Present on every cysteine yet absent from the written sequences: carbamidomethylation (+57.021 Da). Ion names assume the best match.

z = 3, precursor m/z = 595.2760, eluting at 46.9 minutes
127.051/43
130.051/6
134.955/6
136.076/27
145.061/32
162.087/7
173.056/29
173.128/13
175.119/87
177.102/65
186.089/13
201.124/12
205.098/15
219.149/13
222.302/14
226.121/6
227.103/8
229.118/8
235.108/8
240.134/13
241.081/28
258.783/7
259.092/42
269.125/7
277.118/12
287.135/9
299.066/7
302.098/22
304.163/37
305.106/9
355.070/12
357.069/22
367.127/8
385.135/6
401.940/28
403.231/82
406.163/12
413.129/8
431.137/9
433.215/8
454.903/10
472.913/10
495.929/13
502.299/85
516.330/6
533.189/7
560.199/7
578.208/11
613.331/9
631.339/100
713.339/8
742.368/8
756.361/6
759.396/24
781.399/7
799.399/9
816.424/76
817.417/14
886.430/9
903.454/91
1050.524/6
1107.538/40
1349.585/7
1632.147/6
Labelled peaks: 175.12 [y1 +R]; 304.16 [y2 +E]; 403.23 [y3 +V]; 502.30 [y4 +V]; 631.34 [y5 +E]; 759.40 [y6 +Q]; 816.42 [y7 +G]; 903.45 [y8 +S]; 1050.52 [y9 +F]; 1107.54 [y10 +G]; 173.06 [b2 +GD]; 302.10 [b3 +E]; 431.14 [b4 +E]; 578.21 [b5 +F]; 287.14 [y2-NH3]; 613.33 [y5-H2O]; 742.37 [y6-NH3]; 799.40 [y7-NH3]; 886.43 [y8-NH3]; 413.13 [b4-H2O]; 560.20 [b5-H2O]; 145.06 [a2]; 177.10 [internal GF-CO]; 186.09 [internal GQ]; 201.12 [internal EV-CO]; 205.10 [internal GF]; 229.12 [internal EV]; 235.11 [internal FS]; 241.08 [internal EE-H2O]; 259.09 [internal EE]; 277.12 [internal EF]; 406.16 [internal EEF]
Rank 1: GDEEFVGFSGQEVVER, 0.99
Chemical formula: C77H114N20O29 | Theoretical neutral mass: 1782.8061 Da | Error: +0.1 ppm | Matched intensity: 73% | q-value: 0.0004 | Residues the ladder does not order: G1-D2

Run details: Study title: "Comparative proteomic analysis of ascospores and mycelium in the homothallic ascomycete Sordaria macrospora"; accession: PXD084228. The sample analysed here came from Sordaria macrospora. The sample: genotype: wild type; medium: SWG medium. The digestion used trypsin. The peptide ions were fragmented by HCD; the mass spectrometer was Q Exactive HF.